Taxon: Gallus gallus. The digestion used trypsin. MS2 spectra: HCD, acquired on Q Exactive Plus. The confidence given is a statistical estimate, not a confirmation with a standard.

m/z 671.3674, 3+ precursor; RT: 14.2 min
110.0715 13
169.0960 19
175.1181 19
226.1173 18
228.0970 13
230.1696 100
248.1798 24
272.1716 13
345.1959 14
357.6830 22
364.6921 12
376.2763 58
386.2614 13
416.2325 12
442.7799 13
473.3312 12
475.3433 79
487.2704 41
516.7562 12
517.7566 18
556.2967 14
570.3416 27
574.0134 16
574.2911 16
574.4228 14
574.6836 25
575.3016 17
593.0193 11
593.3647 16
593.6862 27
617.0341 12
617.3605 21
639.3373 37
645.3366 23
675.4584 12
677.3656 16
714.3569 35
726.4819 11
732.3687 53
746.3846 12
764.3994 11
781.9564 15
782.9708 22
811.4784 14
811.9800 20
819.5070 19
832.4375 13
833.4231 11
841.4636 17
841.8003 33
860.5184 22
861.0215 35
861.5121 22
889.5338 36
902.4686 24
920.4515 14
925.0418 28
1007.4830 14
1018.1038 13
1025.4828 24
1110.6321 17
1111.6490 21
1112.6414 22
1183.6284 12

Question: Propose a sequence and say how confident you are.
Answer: (+229.16)-TSTASSSSSPAGSTVVK(+229.16)
Confidence: 99%

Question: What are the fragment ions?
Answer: tag ion at 230.1696 | y2 at 475.3433 | y1 at 376.2763 | b9 at 1025.4828 | y6 at 819.5070 | int. PAG at 226.1173 | b5 at 677.3656 | y3 at 574.4228 | b9-H2O at 1007.4830 | b8-H2O at 920.4515 | y16-H2O²⁺ at 832.4375 | b6-H2O at 746.3846 | y4 at 675.4584 | b6 at 764.3994 | b7-H2O at 833.4231
Likely co-fragmented peptide: (+229.16)-DAASASVAGPGPK(+229.16)PEASPK(+229.16)PR/4 at m/z 670.14, with y1 at 175.1181 | y2 at 272.1716 | b2 at 416.2325 | b3 at 487.2704 | b5 at 645.3366 | y4 at 726.4819 | b6 at 732.3687